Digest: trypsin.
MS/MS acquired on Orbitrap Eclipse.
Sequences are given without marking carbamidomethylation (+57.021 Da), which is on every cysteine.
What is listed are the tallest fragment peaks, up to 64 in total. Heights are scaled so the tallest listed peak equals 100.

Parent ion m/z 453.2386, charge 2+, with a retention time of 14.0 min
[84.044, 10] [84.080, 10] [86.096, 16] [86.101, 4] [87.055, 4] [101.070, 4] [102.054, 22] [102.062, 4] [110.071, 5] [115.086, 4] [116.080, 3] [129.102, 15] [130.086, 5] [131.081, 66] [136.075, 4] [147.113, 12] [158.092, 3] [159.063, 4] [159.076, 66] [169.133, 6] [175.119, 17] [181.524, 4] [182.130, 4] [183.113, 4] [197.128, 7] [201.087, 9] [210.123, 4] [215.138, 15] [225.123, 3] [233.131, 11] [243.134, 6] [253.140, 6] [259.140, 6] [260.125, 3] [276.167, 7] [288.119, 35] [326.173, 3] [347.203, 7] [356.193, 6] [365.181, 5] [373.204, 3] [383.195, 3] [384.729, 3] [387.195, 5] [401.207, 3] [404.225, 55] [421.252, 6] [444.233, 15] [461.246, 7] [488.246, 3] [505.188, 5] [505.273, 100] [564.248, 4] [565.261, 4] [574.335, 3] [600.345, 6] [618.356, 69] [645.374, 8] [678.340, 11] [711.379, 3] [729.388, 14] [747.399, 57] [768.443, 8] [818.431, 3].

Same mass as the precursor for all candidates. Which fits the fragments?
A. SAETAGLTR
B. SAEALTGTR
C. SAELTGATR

Final answer: C, SAELTGATR.

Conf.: high
Marked peaks:
  505.273 y5
  618.356 y6
  131.081 a2
  159.076 b2
  747.399 y7
  404.225 y4
  288.119 b3
  102.054 E immonium
  175.119 y1
  86.096 L/I immonium
  215.138 int(LT)
  444.233 p-H2O++
  729.388 y7-H2O
  84.044 E-H2O immonium
  201.087 int(AE)
  276.167 y2
  197.128 int(LT-H2O)
  347.203 y3
  259.140 y2-NH3
  243.134 int(EL)
  600.345 y6-H2O
  253.140 y5++
  387.195 y4-NH3
  383.195 b4-H2O
  818.431 y8
  225.123 int(EL-H2O)
  260.125 a3
  488.246 y5-NH3
  158.092 y1-NH3